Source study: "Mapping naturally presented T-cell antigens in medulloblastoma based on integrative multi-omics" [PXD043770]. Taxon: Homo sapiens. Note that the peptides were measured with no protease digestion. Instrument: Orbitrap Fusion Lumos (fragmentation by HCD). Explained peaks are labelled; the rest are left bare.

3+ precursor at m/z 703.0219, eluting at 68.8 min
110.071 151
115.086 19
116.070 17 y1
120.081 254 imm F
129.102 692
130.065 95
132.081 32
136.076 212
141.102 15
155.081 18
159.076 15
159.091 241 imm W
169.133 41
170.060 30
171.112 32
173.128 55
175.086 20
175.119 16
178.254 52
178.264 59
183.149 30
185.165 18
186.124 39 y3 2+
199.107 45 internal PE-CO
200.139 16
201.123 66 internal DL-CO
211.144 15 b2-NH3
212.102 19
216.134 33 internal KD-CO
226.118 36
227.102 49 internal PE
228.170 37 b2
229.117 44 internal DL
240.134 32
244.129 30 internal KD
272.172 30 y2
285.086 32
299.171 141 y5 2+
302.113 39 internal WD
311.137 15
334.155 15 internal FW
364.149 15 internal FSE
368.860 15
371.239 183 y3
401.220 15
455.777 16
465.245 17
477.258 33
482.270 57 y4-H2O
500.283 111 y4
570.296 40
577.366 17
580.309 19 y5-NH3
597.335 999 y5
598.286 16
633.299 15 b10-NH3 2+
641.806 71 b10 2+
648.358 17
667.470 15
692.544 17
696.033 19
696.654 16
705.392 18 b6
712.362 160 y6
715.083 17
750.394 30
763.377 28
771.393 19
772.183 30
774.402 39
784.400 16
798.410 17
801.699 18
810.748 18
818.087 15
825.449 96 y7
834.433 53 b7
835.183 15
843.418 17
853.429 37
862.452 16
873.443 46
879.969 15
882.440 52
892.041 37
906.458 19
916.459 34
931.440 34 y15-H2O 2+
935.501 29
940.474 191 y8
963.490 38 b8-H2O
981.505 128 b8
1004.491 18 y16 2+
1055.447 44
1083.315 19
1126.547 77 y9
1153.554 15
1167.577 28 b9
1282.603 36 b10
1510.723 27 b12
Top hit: VKDKFSEFWDLDPEVRP (confidence 99%)
Chemical formula: C98H143N23O29
Monoisotopic mass: 2106.0422 Da
Precursor mass error: +0.8 ppm
Matched intensity: 57%
Cleavages seen: 13 of 16
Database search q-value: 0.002
Taxon: Homo sapiens
Order taken from the database: D3-S6